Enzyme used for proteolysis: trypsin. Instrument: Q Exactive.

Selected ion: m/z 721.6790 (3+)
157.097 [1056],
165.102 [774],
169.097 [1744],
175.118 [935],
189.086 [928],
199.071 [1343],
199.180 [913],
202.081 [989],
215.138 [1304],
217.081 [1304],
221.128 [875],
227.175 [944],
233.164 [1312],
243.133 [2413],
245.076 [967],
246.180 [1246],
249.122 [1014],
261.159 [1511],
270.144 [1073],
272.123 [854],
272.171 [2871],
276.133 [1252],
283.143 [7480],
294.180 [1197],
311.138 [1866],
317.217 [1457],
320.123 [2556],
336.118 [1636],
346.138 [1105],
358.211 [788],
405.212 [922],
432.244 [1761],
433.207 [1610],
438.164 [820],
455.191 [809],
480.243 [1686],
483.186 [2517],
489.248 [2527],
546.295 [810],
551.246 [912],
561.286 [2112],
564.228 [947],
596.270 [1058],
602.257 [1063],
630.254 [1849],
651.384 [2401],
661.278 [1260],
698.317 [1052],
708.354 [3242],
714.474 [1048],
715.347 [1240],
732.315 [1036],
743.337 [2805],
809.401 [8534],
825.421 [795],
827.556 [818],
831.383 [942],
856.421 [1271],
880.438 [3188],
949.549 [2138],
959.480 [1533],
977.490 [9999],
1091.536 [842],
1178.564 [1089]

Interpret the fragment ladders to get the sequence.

The neutral mass is 2162.015 Da for the 3+ precursor at m/z 721.6790.

y ions, from the C-terminus, starting at water plus a proton (19.018):
y2 246.180: +227.162 = a gap consistent with K + V
y3 317.217: +71.037 = A
y4 432.244: +115.027 = D
y5 561.286: +129.042 = E
y6 708.354: +147.068 = F
y7 809.401: +101.047 = T
y8 880.438: +71.037 = A
y9 977.490: +97.052 = P
y10 1091.536: +114.046 = N
y11 1178.564: +87.028 = S
The whole peptide (MH+) lies 984.46 above the last y ion, matching unidentified residues

b series, read from the N-terminus, beginning at a proton (1.007):
b2 311.138: +310.131 = a gap consistent with F + Y
b4 483.186: +172.048 = a gap consistent with D + G
b5 630.254: +147.068 = F
b6 743.337: +113.083 = L/I
b7 856.421: +113.084 = L/I

Across the two ladders, b 856.421 to the complement of y 1178.564: 129.04 = E

Partial sequence: <310.131><172.048>FLLESNPATFEDA<227.162>. Mass does not tell L from I, so L stands for either.

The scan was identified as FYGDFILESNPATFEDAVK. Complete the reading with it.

The gap of 310.131 is FY, calculated 310.132.
The gap of 172.048 is GD, calculated 172.048.
The gap of 227.162 is VK, calculated 227.163.
The whole peptide comes to 2162.021 Da, against 2162.015 measured.

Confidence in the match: confident
Peaks accounted for:
246.180 → y2
317.217 → y3
432.244 → y4
561.286 → y5
708.354 → y6
809.401 → y7
880.438 → y8
977.490 → y9
489.248 → y9 2+
1091.536 → y10
1178.564 → y11
311.138 → b2
483.186 → b4
630.254 → b5
743.337 → b6
856.421 → b7
959.480 → y9-H2O
480.243 → y9-H2O 2+
283.143 → a2
455.191 → a4
602.257 → a5
715.347 → a6
169.097 → internal PA
189.086 → internal ES-CO
199.071 → internal ES-H2O
199.180 → internal IL-CO
202.081 → internal SN
215.138 → internal LE-CO
217.081 → internal ES
221.128 → internal TF-CO
227.175 → internal IL
233.164 → internal FI-CO
243.133 → internal LE
245.076 → internal ED
249.122 → internal TF
261.159 → internal FI
270.144 → internal PAT
320.123 → internal GDF
336.118 → internal YGD
433.207 → internal GDFI
661.278 → internal PATFED